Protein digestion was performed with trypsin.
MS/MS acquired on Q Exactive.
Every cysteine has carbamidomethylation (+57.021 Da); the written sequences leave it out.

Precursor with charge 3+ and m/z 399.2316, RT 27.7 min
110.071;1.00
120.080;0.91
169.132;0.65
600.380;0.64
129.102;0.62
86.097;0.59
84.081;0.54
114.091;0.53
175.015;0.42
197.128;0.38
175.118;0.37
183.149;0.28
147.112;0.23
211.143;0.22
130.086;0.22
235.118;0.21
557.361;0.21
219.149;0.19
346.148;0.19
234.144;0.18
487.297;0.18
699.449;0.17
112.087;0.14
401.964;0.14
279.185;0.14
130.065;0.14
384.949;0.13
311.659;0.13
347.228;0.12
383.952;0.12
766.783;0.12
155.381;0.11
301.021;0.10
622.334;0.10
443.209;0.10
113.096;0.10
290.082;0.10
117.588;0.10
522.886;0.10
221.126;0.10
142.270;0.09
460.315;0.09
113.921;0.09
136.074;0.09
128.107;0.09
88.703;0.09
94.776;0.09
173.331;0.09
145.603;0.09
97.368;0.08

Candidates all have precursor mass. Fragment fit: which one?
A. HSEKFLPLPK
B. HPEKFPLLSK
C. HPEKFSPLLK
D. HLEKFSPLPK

(B)

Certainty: 99%
Assigned peaks:
immonium K-NH3: 84.081
immonium L/I: 86.097
immonium H: 110.071
immonium F: 120.080
y1-H2O: 129.102
y1-NH3: 130.086
y1: 147.112
y2: 234.144
b2: 235.118
y5 2+: 279.185
b3-H2O: 346.148
y3: 347.228
y4: 460.315
y5: 557.361